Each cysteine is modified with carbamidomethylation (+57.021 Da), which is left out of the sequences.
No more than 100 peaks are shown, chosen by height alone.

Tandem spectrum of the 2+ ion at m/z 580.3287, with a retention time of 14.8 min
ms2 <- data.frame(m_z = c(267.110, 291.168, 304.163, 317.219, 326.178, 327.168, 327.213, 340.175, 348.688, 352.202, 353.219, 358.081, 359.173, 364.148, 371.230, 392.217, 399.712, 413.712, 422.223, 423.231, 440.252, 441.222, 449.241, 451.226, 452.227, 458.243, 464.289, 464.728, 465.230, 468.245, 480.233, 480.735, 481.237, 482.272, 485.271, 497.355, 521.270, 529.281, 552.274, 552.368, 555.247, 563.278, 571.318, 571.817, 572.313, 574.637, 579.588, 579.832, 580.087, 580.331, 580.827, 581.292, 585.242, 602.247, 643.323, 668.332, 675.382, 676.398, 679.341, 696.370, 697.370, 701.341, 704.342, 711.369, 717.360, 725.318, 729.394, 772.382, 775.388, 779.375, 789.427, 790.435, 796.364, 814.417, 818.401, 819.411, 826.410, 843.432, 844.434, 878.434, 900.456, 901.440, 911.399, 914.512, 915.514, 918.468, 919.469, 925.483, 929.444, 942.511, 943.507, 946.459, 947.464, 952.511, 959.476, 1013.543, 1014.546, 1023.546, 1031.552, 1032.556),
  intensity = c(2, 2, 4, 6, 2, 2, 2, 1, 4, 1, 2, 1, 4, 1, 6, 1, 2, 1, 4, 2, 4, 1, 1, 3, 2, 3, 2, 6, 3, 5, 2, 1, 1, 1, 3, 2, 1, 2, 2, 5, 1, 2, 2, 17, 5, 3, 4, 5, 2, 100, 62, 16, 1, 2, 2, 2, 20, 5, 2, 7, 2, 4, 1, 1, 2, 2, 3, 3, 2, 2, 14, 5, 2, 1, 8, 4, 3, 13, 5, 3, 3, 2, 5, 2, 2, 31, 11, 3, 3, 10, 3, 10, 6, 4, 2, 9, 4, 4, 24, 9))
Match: KLENPNFVAK - 99%
Mods: none
Formula: C53H86N14O15
Calculated mass: 1158.6397 Da
Precursor mass error: +2.7 ppm
Matched intensity: 71%
Bonds covered: 8 of 9
Source protein: Valine--tRNA ligase (valS, Q1D3Z2)
Measured neutral mass: 1158.643 Da
Explained peaks: 580.331 precursor++, 580.827 precursor++ isotope, 918.468 y(8), 1031.552 y(9), 675.382 y(6), 571.817 precursor-NH3++, 789.427 y(7), 843.432 b(7), 919.469 y(8) isotope, 942.511 b(8), 1013.543 b(9), 1032.556 y(9) isotope, 696.370 b(6), 371.230 b(3), 317.219 y(3), 468.245 b(4)-NH3, 844.434 b(7) isotope, 572.313 precursor-NH3++ isotope, 790.435 y(7) isotope, 348.688 b(6)++, 1014.546 b(9) isotope, 422.223 b(7)++, 359.173 PNF internal, 458.243 PNFV internal, 485.271 b(4), 900.456 y(8)-H2O, 451.226 y(8)-NH3++, 826.410 b(7)-NH3, 943.507 b(8) isotope, 925.483 b(8)-NH3, 901.440 y(8)-NH3, 914.512 a(8), 353.219 b(3)-H2O, 571.318 precursor-H2O++, 529.281 PNFVA internal, 679.341 b(6)-NH3, 697.370 b(6) isotope, 464.289 y(4), 915.514 a(8) isotope, 340.175 b(6)-NH3++, 413.712 b(7)-NH3++
Probably mixed in: HAAQFTLTSGK [z=2] - 291.168 y(3), 392.217 y(4), 952.511 y(9), 1023.546 y(10)

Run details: This one is from Myxococcus xanthus DK 1622. The proteins had been digested by trypsin. MS/MS on Orbitrap Exploris 480, fragmentation by HCD.